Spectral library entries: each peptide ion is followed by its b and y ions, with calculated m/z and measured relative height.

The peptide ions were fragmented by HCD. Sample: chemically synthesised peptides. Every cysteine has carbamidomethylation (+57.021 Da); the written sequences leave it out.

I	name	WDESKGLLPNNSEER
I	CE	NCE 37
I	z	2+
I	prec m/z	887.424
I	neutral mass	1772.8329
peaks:
    175.119 / 108 y1+
    302.114 / 150 b2+
    304.162 / 113 y2+
    423.191 / 5 y7++
    431.156 / 83 b3+
    433.204 / 18 y3+
    518.188 / 26 b4+
    520.236 / 38 y4+
    628.833 / 40 y11++
    634.279 / 32 y5+
    646.283 / 22 b5+
    672.349 / 17 y12++
    703.305 / 59 b6+
    736.871 / 17 y13++
    748.322 / 43 y6+
    794.384 / 11 y14++
    800.368 / 5 b14++
    816.389 / 51 b7+
    845.375 / 999 y7+
    929.473 / 30 b8+
    958.459 / 317 y8+
    1071.543 / 127 y9+
    1128.564 / 560 y10+
    1256.659 / 78 y11+
    1343.691 / 54 y12+
    1472.734 / 18 y13+
    1587.761 / 9 y14+

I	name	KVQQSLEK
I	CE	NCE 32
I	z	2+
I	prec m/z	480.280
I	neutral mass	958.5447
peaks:
    147.113 / 509 y1+
    228.171 / 55 b2+
    276.155 / 189 y2+
    476.271 / 70 y4+
    571.320 / 85 b5+
    604.330 / 192 y5+
    684.404 / 105 b6+
    732.389 / 695 y6+
    813.446 / 213 b7+
    831.457 / 999 y7+

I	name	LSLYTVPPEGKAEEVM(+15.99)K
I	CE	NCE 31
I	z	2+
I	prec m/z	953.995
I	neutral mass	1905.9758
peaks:
    147.113 / 9 y1+
    201.123 / 42 b2+
    294.148 / 29 y2+
    314.207 / 34 b3+
    393.217 / 6 y3+
    477.271 / 30 b4+
    567.279 / 11 y10++
    578.318 / 35 b5+
    615.805 / 245 y11++
    651.302 / 7 y5+
    665.340 / 20 y12++
    677.387 / 42 b6+
    715.863 / 9 y13++
    722.339 / 10 y6+
    797.395 / 27 y14++
    853.937 / 10 y15++
    907.455 / 25 y8+
    1036.498 / 7 y9+
    1133.551 / 66 y10+
    1230.604 / 999 y11+
    1329.672 / 47 y12+
    1430.720 / 50 y13+

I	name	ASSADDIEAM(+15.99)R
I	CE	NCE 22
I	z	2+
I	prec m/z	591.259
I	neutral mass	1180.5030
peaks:
    159.076 / 388 b2+
    175.119 / 107 y1+
    246.108 / 112 b3+
    317.146 / 150 b4+
    322.154 / 109 y2+
    393.191 / 367 y3+
    432.173 / 203 b5+
    433.190 / 78 y7++
    468.708 / 96 y8++
    512.224 / 948 y9++
    522.234 / 979 y4+
    547.199 / 163 b6+
    555.740 / 333 y10++
    635.318 / 392 y5+
    660.284 / 168 b7+
    750.345 / 496 y6+
    789.326 / 84 b8+
    860.363 / 27 b9+
    865.372 / 999 y7+
    936.409 / 384 y8+
    1007.399 / 20 b10+
    1023.441 / 430 y9+
    1110.473 / 14 y10+

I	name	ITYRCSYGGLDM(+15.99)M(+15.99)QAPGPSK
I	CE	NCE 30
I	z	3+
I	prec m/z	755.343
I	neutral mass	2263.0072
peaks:
    147.113 / 61 y1+
    215.139 / 22 b2+
    234.145 / 39 y2+
    331.198 / 140 y3+
    388.219 / 148 y4+
    485.272 / 999 y5+
    489.723 / 61 y9++
    534.303 / 40 b4+
    547.236 / 29 y10++
    556.309 / 242 y6+
    643.795 / 82 b11++
    684.367 / 60 y7+
    694.334 / 34 b5+
    717.313 / 47 b12++
    781.366 / 71 b6+
    790.831 / 39 b13++
    831.403 / 102 y8+
    890.379 / 66 b15++
    944.429 / 186 b7+
    1001.451 / 93 b8+
    1025.445 / 44 y18++
    1058.472 / 223 b9+
    1059.458 / 99 b19++
    1093.465 / 85 y10+
    1171.556 / 151 b10+
    1286.583 / 116 b11+
    1433.619 / 35 b12+

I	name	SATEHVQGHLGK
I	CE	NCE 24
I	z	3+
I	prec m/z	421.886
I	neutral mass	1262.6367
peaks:
    147.113 / 15 y1+
    159.076 / 219 b2+
    204.134 / 52 y2+
    260.124 / 18 b3+
    317.218 / 36 y3+
    369.716 / 24 y7++
    438.246 / 218 y8++
    454.277 / 14 y4+
    474.220 / 10 b9++
    502.767 / 79 y9++
    511.299 / 59 y5+
    553.291 / 999 y10++
    559.273 / 19 b11++
    588.810 / 246 y11++
    639.357 / 59 y6+
    738.426 / 60 y7+
    875.485 / 28 y8+

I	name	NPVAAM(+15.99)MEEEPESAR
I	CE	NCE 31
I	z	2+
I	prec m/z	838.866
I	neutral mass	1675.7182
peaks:
    175.119 / 181 y1+
    212.103 / 624 b2+
    246.156 / 32 y2+
    311.171 / 999 b3+
    333.188 / 195 y3+
    382.208 / 509 b4+
    453.246 / 237 b5+
    462.231 / 42 y4+
    559.283 / 950 y5+
    600.281 / 107 b6+
    688.326 / 379 y6+
    731.321 / 40 b7+
    781.845 / 172 y14++
    817.369 / 441 y7+
    946.411 / 544 y8+
    1077.452 / 720 y9+
    1118.449 / 33 b10+
    1224.487 / 287 y10+
    1295.524 / 438 y11+
    1366.561 / 717 y12+
    1465.630 / 73 y13+

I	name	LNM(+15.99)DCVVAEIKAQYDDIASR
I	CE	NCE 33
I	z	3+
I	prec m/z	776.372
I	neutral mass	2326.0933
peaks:
    175.119 / 295 y1+
    228.134 / 355 b2+
    262.151 / 85 y2+
    333.188 / 142 y3+
    446.272 / 334 y4+
    490.197 / 124 b4+
    561.299 / 272 y5+
    583.794 / 311 y10++
    640.336 / 318 y11++
    676.326 / 236 y6+
    704.857 / 115 y12++
    740.376 / 577 y13++
    789.910 / 517 y14++
    839.389 / 460 y7+
    919.459 / 310 y16++
    967.448 / 510 y8+
    976.973 / 337 y17++
    1038.485 / 999 y9+
    1050.490 / 187 y18++
    1166.580 / 393 y10+
    1279.664 / 205 y11+
    1479.744 / 164 y13+

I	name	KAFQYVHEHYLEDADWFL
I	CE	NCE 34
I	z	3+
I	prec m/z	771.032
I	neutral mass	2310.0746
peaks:
    132.102 / 176 y1+
    159.094 / 999 imm. W
    200.139 / 43 b2+
    279.170 / 409 y2+
    347.208 / 37 b3+
    475.266 / 18 b4+
    502.253 / 11 b8++
    570.783 / 156 b9++
    638.330 / 143 b5+
    652.315 / 163 b10++
    708.857 / 100 b11++
    737.398 / 68 b6+
    773.378 / 124 b12++
    830.891 / 207 b13++
    866.410 / 77 b14++
    874.457 / 51 b7+
    923.923 / 465 b15++
    1003.500 / 99 b8+
    1016.963 / 44 b16++
    1140.558 / 51 b9+
    1303.622 / 26 b10+

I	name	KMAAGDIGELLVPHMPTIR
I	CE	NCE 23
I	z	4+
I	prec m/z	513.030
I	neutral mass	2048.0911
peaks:
    175.119 / 12 y1+
    287.636 / 35 b6++
    331.180 / 24 b3+
    344.178 / 31 b7++
    372.689 / 81 b8++
    377.705 / 130 y6++
    392.902 / 92 y10+++
    402.217 / 27 b4+
    426.231 / 999 y7++
    435.916 / 9 y11+++
    437.210 / 75 b9++
    454.924 / 52 y12+++
    459.238 / 31 b5+
    475.766 / 390 y8++
    486.303 / 106 y4+
    492.618 / 47 y13+++
    493.752 / 62 b10++
    532.308 / 676 y9++
    550.294 / 11 b11++
    574.265 / 920 b6+
    588.850 / 664 y10++
    597.326 / 14 y17+++
    617.344 / 81 y5+
    653.371 / 246 y11++
    681.882 / 815 y12++
    687.349 / 300 b7+
    744.371 / 168 b8+
    754.403 / 41 y6+
    851.456 / 418 y7+
    873.413 / 363 b9+
    950.524 / 32 y8+
    986.498 / 78 b10+

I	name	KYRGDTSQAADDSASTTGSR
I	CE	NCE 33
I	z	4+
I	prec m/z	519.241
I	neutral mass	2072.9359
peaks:
    175.119 / 135 y1+
    210.614 / 70 y4++
    261.138 / 48 y5++
    262.151 / 80 y2+
    304.654 / 32 y6++
    310.661 / 26 b5++
    319.172 / 707 y3+
    336.502 / 18 b9+++
    360.181 / 40 b10+++
    361.185 / 18 b6++
    398.523 / 14 b11+++
    404.701 / 100 b7++
    420.220 / 999 y4+
    436.865 / 15 b12+++
    448.267 / 21 b3+
    465.876 / 58 b13+++
    468.730 / 378 b8++
    504.249 / 739 b9++
    518.566 / 18 b15+++
    521.268 / 671 y5+
    539.767 / 418 b10++
    597.281 / 442 b11++
    608.300 / 972 y6+
    620.315 / 85 b5+
    654.794 / 778 b12++
    679.337 / 158 y7+
    698.310 / 530 b13++
    721.363 / 31 b6+
    733.829 / 215 b14++
    766.369 / 38 y8+
    777.345 / 44 b15++
    808.395 / 53 b7+
    881.396 / 16 y9+
    936.453 / 56 b8+
    1007.490 / 44 b9+
    1078.528 / 32 b10+